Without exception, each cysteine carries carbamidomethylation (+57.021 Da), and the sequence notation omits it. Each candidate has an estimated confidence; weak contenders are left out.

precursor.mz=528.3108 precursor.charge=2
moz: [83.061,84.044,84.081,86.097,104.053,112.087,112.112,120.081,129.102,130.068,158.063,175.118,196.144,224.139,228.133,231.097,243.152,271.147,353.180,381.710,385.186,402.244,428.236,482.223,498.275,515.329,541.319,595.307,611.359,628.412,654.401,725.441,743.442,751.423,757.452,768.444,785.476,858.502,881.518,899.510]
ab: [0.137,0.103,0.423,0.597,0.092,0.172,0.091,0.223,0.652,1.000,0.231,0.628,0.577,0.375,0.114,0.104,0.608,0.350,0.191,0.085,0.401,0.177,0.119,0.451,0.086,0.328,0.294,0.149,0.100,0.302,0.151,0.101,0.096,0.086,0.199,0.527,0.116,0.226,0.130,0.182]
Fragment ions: 175.118 (y1) | 785.476 (y6) | 158.063 (b1) | 271.147 (b2) | 385.186 (b3) | 498.275 (b4) | 611.359 (b5) | 428.236 (y3-NH3) | 541.319 (y4-NH3) | 654.401 (y5-NH3) | 768.444 (y6-NH3) | 130.068 (a1) | 243.152 (a2) | 228.133 (internal-LN) | 86.097 (imm. L/I) | 104.053 (imm. M) | 112.087 (imm. R-NH3)
Interpretation: [Delta:H(2)C(2)]-MLNILNRR
Match confidence: 80%
Not ruled out: [Delta:H(2)C(2)]-MLNIINRR (5%)
Leucine and isoleucine cannot be told apart here.
Neutral mass: 1054.607 Da

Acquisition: Species listed for the study: Aedes aegypti and Dengue virus. DENV2 virions grown in C6/36 cells, sucrose-gradient purified, incubated 1 h at 30 °C with or without salivary gland extract, re-purified, heat inactivated, precipitated, trypsin digested; LC-MS/MS on Orbitrap; Mascot/Scaffold search. Proteins were subjected to digestion with trypsin.